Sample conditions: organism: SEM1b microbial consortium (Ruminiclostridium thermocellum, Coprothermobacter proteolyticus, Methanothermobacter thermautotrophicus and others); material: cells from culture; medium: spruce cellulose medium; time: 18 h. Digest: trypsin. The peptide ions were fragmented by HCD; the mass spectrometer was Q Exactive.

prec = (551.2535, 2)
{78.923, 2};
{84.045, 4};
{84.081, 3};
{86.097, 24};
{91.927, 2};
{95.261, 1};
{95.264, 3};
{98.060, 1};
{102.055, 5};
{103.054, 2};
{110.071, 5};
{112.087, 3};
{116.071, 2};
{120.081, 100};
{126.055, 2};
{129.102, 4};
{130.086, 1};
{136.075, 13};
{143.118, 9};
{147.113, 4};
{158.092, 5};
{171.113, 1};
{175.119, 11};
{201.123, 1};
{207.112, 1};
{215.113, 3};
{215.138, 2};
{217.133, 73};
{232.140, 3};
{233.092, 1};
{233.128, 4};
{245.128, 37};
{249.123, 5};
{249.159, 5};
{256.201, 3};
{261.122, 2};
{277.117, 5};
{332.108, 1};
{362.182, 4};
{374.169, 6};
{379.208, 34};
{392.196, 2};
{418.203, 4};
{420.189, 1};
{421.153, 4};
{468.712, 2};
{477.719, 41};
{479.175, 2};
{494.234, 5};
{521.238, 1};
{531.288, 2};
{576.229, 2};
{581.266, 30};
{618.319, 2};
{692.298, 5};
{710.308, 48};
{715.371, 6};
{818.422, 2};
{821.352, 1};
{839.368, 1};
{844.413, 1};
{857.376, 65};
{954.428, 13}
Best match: FPFESDFGR
Assignment confidence: 99%
Alternative assignments: none close
Modified residues: none | Molecular formula: C52H68N12O15 | Calculated mass: 1100.4927 Da | Mass error: -0.2 ppm | Cleavages seen: 8 of 8 | Measured neutral mass: 1100.492 Da | Order taken from the database: none
Ion assignments: 120.081 -> immonium F, 217.133 -> a2, 857.376 -> y7, 710.308 -> y6, 477.719 -> y8++, 245.128 -> b2, 379.208 -> y3, 581.266 -> y5, 954.428 -> y8, 175.119 -> y1, 374.169 -> PFE internal, 692.298 -> y6-H2O, 249.123 -> FE-CO internal, 277.117 -> FE internal, 158.092 -> y1-NH3, 102.055 -> immonium E, 494.234 -> y4, 362.182 -> y3-NH3, 84.045 -> immonium E-H2O, 215.113 -> y2-NH3, 112.087 -> immonium R-NH3, 232.140 -> y2, 576.229 -> PFESD internal, 392.196 -> b3, 468.712 -> y8-H2O++, 479.175 -> FESD internal, 839.368 -> y7-H2O, 521.238 -> b4, 332.108 -> ESD internal, 420.189 -> y7-H2O++